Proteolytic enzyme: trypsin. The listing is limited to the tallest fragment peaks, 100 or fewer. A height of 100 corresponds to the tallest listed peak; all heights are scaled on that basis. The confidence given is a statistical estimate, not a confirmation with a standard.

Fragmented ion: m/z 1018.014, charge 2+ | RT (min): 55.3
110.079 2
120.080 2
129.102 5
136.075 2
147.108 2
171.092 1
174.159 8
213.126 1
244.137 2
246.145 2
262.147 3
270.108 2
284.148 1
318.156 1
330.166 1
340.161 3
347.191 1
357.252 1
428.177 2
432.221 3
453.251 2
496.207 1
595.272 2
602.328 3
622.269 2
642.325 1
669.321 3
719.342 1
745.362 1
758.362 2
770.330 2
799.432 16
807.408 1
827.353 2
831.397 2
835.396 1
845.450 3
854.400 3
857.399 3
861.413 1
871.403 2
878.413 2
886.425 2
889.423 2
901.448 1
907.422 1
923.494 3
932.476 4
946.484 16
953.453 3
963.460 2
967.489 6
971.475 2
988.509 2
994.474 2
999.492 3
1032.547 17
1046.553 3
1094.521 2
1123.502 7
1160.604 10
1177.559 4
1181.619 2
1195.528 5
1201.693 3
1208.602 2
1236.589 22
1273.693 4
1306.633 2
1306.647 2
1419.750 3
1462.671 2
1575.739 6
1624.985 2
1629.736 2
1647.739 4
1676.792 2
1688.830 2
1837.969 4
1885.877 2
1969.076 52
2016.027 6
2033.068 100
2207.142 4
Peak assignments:
136.08  Y immonium
246.15  y2
270.11  b3
330.17  y3-NH3
340.16  internal PGGQ
347.19  y3
496.21  b5
595.27  b6
799.43  y8
857.40  b8
886.43  b17-H2O^2
994.47  b9
1123.50  b10
1160.60  y11-H2O
1208.60  a11
1236.59  b11
1575.74  b15
1688.83  b16
Peptide: GPDPEVYVHEIPGGQLTNL
Confidence: confident, 99%
Other candidates: none
Theoretical neutral mass: 2034.0058 Da
Share of listed intensity explained: 20%
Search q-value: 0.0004
Measured neutral mass: 2034.013 Da
Peptide ends: one end was not made by the enzyme
Order not fixed by the main ion series: G1-D3, P4-E5, Y7-V8, P12-Q15, N18-L19